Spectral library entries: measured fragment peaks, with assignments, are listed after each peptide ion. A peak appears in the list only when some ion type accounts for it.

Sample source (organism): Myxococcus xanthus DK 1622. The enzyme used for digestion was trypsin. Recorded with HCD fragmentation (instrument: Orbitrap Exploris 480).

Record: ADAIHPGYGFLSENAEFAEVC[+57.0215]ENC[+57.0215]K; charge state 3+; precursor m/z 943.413
258.110 (9) "b3"
307.143 (19) "y2"
315.129 (11) "internal ENA"
331.125 (14) "internal SEN"
348.155 (16) "internal AEF"
421.188 (25) "y3"
508.252 (27) "b5"
532.221 (8) "y4-H2O"
550.230 (23) "y4"
578.748 (6) "y9++"
710.259 (84) "y5"
736.841 (18) "b14++"
763.365 (6) "b15-H2O++"
763.851 (12) "b15-NH3++"
772.364 (56) "b15++"
809.327 (67) "y6"
825.385 (13) "b8"
828.380 (17) "b16-NH3++"
836.886 (17) "b16++"
920.359 (10) "y7-H2O"
938.369 (87) "y7"
1009.407 (100) "y8"
1029.477 (32) "b10"
1142.562 (40) "b11"
1156.475 (91) "y9"
1229.594 (20) "b12"
1285.515 (48) "y10"
1356.555 (17) "y11"
1358.627 (27) "b13"
1470.595 (16) "y12"
1472.668 (17) "b14"
1543.717 (15) "b15"
1672.774 (20) "b16"
Certainty: firm, 99%

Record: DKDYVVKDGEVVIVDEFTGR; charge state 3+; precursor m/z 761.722
301.151 (19) "internal KDG"
480.258 (13) "y4"
609.300 (26) "y5"
621.289 (15) "b5"
624.809 (25) "b11++"
674.344 (36) "b12++"
720.355 (35) "b6"
723.385 (16) "y19+++"
724.325 (79) "y6"
730.884 (14) "b13++"
731.380 (15) "b13++ iso1"
823.393 (100) "y7"
936.478 (75) "y8"
1020.522 (13) "y18++"
1035.551 (34) "y9"
1149.557 (12) "b10"
1248.622 (22) "b11"
1347.672 (21) "b12"
Certainty: firm, 99%

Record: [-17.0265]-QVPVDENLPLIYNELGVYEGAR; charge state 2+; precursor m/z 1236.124
303.175 (8) "y3"
308.161 (4) "b3"
312.156 (16) "internal PVD"
359.121 (7) "internal DEN"
407.232 (4) "b4"
432.219 (6) "y4"
441.198 (15) "internal PVDE"
522.261 (4) "b5"
555.242 (41) "internal PVDEN"
595.286 (26) "y5"
651.301 (12) "b6"
668.326 (18) "internal PVDENL"
751.376 (17) "y7"
765.346 (9) "b7"
797.411 (4) "y14++"
864.459 (6) "y8"
878.425 (66) "b8"
993.513 (6) "y9"
1107.557 (14) "y10"
1270.603 (46) "y11"
1383.708 (14) "y12"
1593.828 (100) "y14"
1706.925 (6) "y15"
1820.942 (6) "y16"
Certainty: firm, 99%